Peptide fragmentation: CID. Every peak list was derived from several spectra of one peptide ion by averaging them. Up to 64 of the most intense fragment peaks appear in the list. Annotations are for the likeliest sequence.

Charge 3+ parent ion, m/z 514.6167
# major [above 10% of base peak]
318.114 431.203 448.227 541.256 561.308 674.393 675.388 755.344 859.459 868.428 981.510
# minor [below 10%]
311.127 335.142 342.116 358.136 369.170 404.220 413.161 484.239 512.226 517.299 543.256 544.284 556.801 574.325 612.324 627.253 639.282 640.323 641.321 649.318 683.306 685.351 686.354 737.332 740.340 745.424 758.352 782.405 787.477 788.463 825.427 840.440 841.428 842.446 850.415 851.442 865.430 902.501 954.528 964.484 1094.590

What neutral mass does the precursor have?
1540.828 Da, i.e. (m/z − 1.00728) × 3.

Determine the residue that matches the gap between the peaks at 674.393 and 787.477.
Observed 113.084, residue mass 113.084, matched to leucine or isoleucine (L/I).

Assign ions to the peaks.
335.142 [y2 +C[+57.0215]R] | 448.227 [y3 +L] | 561.308 [y4 +L] | 674.393 [y5 +I] | 787.477 [y6 +I] | 902.501 [y7 +D] | 541.256 [b5] | 640.323 [b6 +V] | 755.344 [b7 +D] | 868.428 [b8 +I] | 981.510 [b9 +I] | 1094.590 [b10 +L] | 318.114 [y2-NH3] | 431.203 [y3-NH3] | 544.284 [y4-NH3] | 737.332 [b7-H2O] | 369.170 [b7-H2O^2+] | 850.415 [b8-H2O] | 964.484 [b9-NH3] | 612.324 [a6] | 840.440 [a8] | 413.161 [int PDEA] | 512.226 [int PDEAV] | 627.253 [int PDEAVD] | 675.388 [y5 M+1]

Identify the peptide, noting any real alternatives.
KPDEAVDIILLC[+57.0215]R 0.99

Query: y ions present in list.
y2, y3, y4, y5, y6 and y7.

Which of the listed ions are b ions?
b5, b6, b7, b8, b9 and b10.